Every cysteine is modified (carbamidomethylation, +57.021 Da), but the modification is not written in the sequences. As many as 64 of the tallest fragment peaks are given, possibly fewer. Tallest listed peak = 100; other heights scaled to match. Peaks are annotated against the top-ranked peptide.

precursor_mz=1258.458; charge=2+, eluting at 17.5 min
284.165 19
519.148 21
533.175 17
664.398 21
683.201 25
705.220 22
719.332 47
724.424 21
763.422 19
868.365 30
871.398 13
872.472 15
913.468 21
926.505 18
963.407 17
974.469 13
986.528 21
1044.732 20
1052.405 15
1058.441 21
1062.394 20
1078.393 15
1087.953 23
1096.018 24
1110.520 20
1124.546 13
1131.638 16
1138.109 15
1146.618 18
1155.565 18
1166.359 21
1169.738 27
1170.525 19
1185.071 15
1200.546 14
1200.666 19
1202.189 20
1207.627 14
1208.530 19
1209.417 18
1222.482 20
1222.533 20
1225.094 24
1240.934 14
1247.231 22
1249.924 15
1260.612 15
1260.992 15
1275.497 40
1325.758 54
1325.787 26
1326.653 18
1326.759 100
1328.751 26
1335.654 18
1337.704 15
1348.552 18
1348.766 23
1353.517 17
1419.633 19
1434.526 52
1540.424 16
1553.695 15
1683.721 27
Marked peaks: 719.332 is y6, 963.407 is y8 +ED, 1222.482 is y11 +GSD, 533.175 is b4, 705.220 is b6 +GD, 1249.924 is precursor-NH3++
Best hit: WACDGDADCQDGSDEDPVSCEK - 60%

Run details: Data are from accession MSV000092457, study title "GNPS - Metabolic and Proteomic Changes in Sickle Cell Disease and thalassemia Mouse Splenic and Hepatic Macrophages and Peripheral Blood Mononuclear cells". Source species: Mus musculus. Conditions of this sample: material: spleen macrophages; health: beta-thalassemia; genotype: Hbbth3/+ (heterozygous beta1/beta2 globin deletion). Protease for the digest: trypsin. Instrument of acquisition: timsTOF Pro 2.